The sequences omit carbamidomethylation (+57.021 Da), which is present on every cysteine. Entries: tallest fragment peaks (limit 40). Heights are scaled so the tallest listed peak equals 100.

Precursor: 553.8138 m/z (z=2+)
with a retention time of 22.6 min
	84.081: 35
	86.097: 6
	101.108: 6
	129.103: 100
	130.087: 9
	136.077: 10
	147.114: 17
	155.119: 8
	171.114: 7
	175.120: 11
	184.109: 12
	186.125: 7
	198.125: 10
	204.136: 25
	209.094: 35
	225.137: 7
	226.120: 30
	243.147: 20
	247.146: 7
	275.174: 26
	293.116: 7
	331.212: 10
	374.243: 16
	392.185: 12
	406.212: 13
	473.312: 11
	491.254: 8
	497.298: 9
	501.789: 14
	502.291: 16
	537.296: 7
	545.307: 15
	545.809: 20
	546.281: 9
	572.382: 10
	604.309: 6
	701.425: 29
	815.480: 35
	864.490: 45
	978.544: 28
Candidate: NKYEVVVAGK
Assignment confidence: firm
Also possible: n/a
Modified residues: none; Theoretical neutral mass: 1105.6132 Da; Precursor mass error: -0.1 ppm; Peptide ends: one end was not made by the enzyme
Assignments: 84.081 = imm. K-NH3; 101.108 = imm. K; 129.103 = y1-H2O; 130.087 = y1-NH3; 136.077 = imm. Y; 147.114 = y1; 171.114 = int(VA); 186.125 = y2-H2O; 204.136 = y2; 225.137 = b2-H2O; 226.120 = b2-NH3; 243.147 = b2; 275.174 = y3; 293.116 = int(YE); 374.243 = y4; 392.185 = int(YEV); 406.212 = b3; 473.312 = y5; 491.254 = int(YEVV); 545.307 = precursor-NH3(2+); 572.382 = y6; 701.425 = y7; 864.490 = y8

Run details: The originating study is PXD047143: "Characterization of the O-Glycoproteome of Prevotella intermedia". The sample analysed here came from Prevotella intermedia ATCC 25611 = DSM 20706. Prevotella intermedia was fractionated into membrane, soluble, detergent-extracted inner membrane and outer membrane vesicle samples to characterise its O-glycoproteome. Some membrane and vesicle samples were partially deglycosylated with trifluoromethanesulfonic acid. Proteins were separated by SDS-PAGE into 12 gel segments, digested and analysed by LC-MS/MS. The sample: strain: ATCC 25611. Protein cleavage by trypsin. Spectrometer: Orbitrap Fusion Lumos.